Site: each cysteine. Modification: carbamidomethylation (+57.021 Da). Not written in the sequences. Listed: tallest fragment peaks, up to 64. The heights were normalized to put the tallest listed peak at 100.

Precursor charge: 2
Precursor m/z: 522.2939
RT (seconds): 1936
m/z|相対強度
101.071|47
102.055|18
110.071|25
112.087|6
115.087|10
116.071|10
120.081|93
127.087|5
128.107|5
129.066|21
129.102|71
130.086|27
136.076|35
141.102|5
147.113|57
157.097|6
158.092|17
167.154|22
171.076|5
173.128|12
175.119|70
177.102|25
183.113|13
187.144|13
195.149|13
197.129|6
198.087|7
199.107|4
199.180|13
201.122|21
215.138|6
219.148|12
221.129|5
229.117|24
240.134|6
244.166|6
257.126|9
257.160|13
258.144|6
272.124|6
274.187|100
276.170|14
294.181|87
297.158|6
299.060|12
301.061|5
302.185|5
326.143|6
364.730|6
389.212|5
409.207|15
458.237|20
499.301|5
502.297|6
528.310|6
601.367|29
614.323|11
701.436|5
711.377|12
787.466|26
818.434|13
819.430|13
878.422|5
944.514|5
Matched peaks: 175.119: y1, 274.187: y2, 389.212: y3, 502.297: y4, 601.367: y5, 787.466: y7, 129.066: b2, 257.126: b3, 158.092: y1-NH3, 257.160: y2-NH3, 326.143: b4-H2O, 101.071: a2, 112.087: Imm-R-NH3
Putative IDs:
1. GAQSVVIDVR [0.99]
Matched intensity: 30%
Source protein: PDZ domain-containing protein (PTTT1_LOCUS8027, A0A8J9X0L3)
Position in protein: 320-329
Species: Phaeodactylum tricornutum
Order taken from the database: G1-A2, S4-V5

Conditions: organism=Phaeodactylum tricornutum. Recorded for this sample: strain: Pt1 CCMP2561; material: cells; time: 7 days. Digested with trypsin. Spectra were acquired by HCD fragmentation; the instrument was Q Exactive HF.